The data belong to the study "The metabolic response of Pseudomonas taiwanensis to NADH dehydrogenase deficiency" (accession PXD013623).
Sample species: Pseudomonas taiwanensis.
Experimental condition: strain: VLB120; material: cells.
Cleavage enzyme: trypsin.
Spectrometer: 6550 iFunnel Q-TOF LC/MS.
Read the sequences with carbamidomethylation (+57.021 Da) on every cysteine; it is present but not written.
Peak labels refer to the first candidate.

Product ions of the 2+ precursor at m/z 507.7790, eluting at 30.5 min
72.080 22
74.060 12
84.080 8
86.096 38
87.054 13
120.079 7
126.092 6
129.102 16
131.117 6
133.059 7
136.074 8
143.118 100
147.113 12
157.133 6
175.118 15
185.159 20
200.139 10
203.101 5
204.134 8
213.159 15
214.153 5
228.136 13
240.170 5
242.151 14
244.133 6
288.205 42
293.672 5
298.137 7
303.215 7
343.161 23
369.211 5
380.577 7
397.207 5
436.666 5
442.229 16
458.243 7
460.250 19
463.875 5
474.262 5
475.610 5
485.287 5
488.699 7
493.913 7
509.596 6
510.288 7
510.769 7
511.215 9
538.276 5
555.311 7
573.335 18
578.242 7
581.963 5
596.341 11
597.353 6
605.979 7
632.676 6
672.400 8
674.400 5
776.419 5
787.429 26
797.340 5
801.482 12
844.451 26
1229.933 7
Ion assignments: 72.080 immonium V | 86.096 immonium L/I | 87.054 immonium N | 175.118 y1 | 200.139 a2 | 228.136 b2 | 288.205 y2 | 343.161 b3 | 442.229 b4 | 460.250 y4 | 555.311 b5 | 573.335 y5 | 672.400 y6 | 787.429 y7
Proposed sequence: LNDVLGDLR
Certainty: 0.99
Close rivals: none
Elemental formula: C43H75N13O15
Calculated mass: 1013.5506 Da
Precursor mass error: -7.0 ppm
Bond coverage: 6 of 8
Protein's organism: Pseudomonas taiwanensis
Precursor neutral mass: 1013.543 Da